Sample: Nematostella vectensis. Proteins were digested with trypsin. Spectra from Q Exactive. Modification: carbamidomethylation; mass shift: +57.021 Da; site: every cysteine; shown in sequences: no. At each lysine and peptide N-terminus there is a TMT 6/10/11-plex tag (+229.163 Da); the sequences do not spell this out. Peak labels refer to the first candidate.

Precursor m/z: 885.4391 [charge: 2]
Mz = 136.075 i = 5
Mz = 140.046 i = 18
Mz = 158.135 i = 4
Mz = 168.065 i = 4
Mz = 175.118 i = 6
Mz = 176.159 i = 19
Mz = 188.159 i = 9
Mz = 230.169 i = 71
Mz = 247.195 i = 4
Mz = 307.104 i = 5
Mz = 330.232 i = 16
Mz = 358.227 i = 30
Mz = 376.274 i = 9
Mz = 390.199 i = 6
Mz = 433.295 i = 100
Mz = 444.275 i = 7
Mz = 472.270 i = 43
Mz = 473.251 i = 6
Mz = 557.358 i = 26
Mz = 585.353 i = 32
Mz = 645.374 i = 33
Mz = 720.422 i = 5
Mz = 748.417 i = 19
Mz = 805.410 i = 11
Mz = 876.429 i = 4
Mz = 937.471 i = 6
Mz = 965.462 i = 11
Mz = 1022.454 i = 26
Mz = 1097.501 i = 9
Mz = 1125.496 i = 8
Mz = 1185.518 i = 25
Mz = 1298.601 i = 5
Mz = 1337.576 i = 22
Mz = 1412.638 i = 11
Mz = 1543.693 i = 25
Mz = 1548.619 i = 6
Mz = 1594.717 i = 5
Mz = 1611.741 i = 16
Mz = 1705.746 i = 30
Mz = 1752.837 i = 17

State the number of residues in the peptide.
Length: 11 residues.

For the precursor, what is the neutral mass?
Using (m/z − 1.00728) × 2, the mass is 1768.864 Da.

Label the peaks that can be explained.
376.27 y1, 433.30 y2, 645.37 y4, 805.41 y5, 1022.45 y7, 1185.52 y8, 1298.60 y9, 1412.64 y10, 358.23 b1, 472.27 b2, 585.35 b3, 748.42 b4, 965.46 b6, 1125.50 b7, 1337.58 b9, 330.23 a1, 444.28 a2, 557.36 a3, 720.42 a4, 937.47 a6, 1097.50 a7, 876.43 precursor-H2O^2, 136.08 Imm-Y, 230.17 tag ion

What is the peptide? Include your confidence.
QNIYGCCPDGK
Assignment confidence: 99%

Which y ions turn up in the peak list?
y1, y2, y4, y5, y7, y8, y9 and y10.

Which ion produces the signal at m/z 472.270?
The signal at m/z 472.270 is annotated b2: the first 2 residues (QN), charge 1+.